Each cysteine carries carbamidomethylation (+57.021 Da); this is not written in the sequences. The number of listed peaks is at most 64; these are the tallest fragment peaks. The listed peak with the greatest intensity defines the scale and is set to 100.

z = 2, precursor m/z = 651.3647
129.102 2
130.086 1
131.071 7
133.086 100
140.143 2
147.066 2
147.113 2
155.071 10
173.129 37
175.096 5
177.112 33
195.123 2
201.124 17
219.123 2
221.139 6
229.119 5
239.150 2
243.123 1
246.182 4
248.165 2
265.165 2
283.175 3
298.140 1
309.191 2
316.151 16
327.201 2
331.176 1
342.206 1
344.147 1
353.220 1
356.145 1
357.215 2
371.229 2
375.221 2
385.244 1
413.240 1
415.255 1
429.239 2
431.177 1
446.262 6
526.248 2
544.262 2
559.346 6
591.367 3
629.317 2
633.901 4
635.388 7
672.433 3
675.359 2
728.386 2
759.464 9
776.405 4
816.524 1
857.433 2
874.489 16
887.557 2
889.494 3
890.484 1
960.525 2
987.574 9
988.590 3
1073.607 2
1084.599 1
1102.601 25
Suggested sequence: VELAITGQAPFR (90%)
Modified residues: none; Formula: C59H96N16O17; Mass error: +0.7 ppm; Bonds covered: 5 of 11; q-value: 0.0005; Residues whose order the peaks leave open: V1-E2, G7-R12
Fragment ions:
675.359,y6
776.405,y7
889.494,y8
960.525,y9
1073.607,y10
229.119,b2
342.206,b3
413.240,b4
201.124,a2
385.244,a4

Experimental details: The proteins had been digested by trypsin. Instrument: LTQ Orbitrap Elite; fragmentation: HCD.